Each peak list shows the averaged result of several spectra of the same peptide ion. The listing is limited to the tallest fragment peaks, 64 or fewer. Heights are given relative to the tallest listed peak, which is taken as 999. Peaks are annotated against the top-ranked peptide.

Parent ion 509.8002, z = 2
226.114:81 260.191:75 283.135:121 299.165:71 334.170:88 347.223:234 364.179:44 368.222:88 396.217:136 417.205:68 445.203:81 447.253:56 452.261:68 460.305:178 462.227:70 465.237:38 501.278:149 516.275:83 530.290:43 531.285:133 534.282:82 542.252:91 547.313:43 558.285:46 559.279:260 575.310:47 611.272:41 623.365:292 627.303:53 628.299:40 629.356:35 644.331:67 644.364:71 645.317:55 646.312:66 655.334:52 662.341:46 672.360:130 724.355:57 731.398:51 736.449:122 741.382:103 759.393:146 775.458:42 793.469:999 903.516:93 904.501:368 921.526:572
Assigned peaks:
ion	m/z
y2 +LK	260.191
y3 +S	347.223
y4 +I	460.305
y5 +Y	623.365
y6 +L	736.449
y7 +G	793.469
y8 +Q	921.526
b2 +PQ	226.114
b3 +G	283.135
b4 +L	396.217
b5 +Y	559.279
b6 +I	672.360
b7 +S	759.393
y7-H2O	775.458
y8-H2O	903.516
y8-NH3	904.501
y8-H2O^2	452.261
b5-NH3	542.252
b6-NH3	655.334
b7-H2O	741.382
a4	368.222
a5	531.285
a6	644.364
a7	731.398
p-NH3^2	501.278
internal QGL	299.165
internal GLY	334.170
internal YIS	364.179
internal GLYI	447.253
internal QGLY	462.227
Call: PQGLYISLK
How sure: very high, 99%
Modified residues: none | Molecular formula: C48H79N11O13 | Explained intensity: 83% | Bond coverage: 7 of 8

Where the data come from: Biological source: Zea mays. The peptide ions were fragmented by CID.